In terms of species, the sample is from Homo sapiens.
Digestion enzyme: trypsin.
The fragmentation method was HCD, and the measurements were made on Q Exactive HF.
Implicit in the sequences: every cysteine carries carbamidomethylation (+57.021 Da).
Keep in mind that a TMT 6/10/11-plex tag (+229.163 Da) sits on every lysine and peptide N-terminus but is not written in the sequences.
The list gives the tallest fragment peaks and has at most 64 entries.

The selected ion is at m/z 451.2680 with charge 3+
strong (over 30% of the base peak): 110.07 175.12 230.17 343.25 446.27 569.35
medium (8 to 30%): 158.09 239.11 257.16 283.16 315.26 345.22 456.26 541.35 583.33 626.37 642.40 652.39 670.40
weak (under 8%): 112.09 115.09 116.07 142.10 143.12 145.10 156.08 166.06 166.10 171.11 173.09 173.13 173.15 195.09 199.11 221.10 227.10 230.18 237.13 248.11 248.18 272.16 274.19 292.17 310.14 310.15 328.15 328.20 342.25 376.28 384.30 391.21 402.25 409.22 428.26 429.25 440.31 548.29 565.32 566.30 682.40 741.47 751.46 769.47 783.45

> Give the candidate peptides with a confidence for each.
- LPETVHTAVR (firm, 99%)

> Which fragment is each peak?
110.07 = immonium H, 343.25 = b1, 446.27 = y4, 230.17 = intact tag, 569.35 = b3, 175.12 = y1, 670.40 = b4, 583.33 = y5, 315.26 = a1, 283.16 = y5-H2O²⁺, 345.22 = y3, 652.39 = b4-H2O, 541.35 = a3, 239.11 = internal-HT, 257.16 = y2-NH3, 642.40 = a4, 158.09 = y1-NH3, 565.32 = y5-H2O, 173.09 = internal-TA, 769.47 = b5, 227.10 = internal-PE, 292.17 = y5²⁺, 741.47 = a5, 199.11 = internal-PE-CO, 682.40 = y6, 328.15 = internal-PET, 310.14 = internal-PET-H2O, 409.22 = internal-VHTA, 237.13 = internal-VH, 783.45 = y7, 143.12 = internal-AV-CO, 429.25 = y4-NH3, 440.31 = b2, 274.19 = y2, 310.15 = internal-HTA, 221.10 = internal-HT-H2O, 428.26 = y4-H2O, 566.30 = y5-NH3, 112.09 = immonium R-NH3, 145.10 = internal-TA-CO, 328.20 = y3-NH3, 751.46 = b5-H2O, 171.11 = internal-AV, 272.16 = internal-TAV

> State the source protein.
Transportin-3 (TNPO3, Q9Y5L0), residues 469 to 478.

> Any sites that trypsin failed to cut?
None present.